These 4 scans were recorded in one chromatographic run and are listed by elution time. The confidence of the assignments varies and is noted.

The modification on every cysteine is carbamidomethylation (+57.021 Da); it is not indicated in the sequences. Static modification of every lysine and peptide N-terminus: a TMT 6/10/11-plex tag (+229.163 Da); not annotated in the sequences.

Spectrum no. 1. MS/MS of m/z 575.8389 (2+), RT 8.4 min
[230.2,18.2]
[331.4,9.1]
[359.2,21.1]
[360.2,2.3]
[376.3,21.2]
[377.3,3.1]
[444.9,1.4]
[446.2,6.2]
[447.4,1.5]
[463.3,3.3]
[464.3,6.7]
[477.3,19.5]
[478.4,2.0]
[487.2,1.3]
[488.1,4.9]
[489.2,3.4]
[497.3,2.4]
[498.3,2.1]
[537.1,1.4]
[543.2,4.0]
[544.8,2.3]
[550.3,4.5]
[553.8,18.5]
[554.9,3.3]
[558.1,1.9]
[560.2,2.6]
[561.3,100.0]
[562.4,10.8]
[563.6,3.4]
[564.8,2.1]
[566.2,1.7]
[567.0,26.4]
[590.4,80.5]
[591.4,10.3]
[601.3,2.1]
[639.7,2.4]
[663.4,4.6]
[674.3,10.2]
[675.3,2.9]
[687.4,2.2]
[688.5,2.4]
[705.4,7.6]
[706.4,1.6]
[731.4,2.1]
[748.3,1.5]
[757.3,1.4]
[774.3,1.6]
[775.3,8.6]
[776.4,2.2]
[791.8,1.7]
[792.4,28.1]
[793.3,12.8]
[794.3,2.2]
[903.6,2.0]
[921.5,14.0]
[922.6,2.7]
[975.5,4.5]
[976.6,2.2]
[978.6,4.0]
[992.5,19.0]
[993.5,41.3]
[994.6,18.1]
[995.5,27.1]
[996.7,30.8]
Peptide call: no confident match
Precursor neutral mass: 1149.663 Da

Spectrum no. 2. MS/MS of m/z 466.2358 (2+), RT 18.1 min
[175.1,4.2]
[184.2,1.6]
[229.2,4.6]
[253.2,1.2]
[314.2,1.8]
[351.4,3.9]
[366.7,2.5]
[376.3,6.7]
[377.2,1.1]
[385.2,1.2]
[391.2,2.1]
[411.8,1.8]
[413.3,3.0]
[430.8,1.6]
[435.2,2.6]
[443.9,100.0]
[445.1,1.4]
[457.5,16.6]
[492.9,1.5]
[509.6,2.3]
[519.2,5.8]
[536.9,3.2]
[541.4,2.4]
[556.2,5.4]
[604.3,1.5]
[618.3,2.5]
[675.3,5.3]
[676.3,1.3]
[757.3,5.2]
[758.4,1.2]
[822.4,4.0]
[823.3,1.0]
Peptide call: unidentified
Precursor neutral mass: 930.457 Da

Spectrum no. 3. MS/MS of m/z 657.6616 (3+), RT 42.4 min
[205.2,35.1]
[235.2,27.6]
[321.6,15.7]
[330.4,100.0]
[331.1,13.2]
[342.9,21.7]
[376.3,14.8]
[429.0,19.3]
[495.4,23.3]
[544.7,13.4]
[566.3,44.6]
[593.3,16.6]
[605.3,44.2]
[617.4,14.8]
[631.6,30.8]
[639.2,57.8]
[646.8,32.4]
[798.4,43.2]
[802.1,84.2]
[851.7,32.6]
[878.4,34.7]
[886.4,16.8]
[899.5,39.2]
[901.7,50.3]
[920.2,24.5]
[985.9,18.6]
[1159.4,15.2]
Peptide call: unidentified
Precursor neutral mass: 1969.963 Da

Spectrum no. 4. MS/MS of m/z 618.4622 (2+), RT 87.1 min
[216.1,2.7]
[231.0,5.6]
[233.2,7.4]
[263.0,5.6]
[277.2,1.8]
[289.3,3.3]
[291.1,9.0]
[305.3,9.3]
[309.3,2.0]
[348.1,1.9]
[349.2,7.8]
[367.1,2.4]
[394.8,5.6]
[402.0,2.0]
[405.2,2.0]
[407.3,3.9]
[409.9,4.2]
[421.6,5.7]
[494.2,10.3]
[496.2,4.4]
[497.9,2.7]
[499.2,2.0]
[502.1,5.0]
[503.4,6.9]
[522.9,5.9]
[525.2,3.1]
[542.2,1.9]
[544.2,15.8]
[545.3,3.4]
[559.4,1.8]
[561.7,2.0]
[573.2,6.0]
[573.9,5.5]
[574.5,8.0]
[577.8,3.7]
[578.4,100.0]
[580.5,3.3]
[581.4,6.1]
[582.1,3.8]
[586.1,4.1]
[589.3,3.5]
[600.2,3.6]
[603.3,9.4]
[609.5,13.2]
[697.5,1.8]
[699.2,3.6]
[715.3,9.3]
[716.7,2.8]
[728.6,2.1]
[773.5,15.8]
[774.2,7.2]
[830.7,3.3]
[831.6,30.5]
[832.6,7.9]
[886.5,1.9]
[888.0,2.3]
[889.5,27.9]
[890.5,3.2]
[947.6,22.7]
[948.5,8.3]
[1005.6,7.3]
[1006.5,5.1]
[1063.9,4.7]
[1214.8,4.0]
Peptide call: unknown
Precursor neutral mass: 1234.910 Da

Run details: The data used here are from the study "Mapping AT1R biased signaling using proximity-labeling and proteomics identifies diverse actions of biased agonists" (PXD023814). Sample organism: Homo sapiens. Experimental condition: material: cells (streptavidin-enriched proximity-labeled proteins); genotype: doxycycline-inducible AT1R-APEX overexpression; extract: biotin-streptavidin enrichment; method: TMT multiplexed labeling, Orbitrap. The proteins were cleaved with trypsin. How were the ions fragmented? By CID. Expect fragment mass errors of up to 0.5 m/z.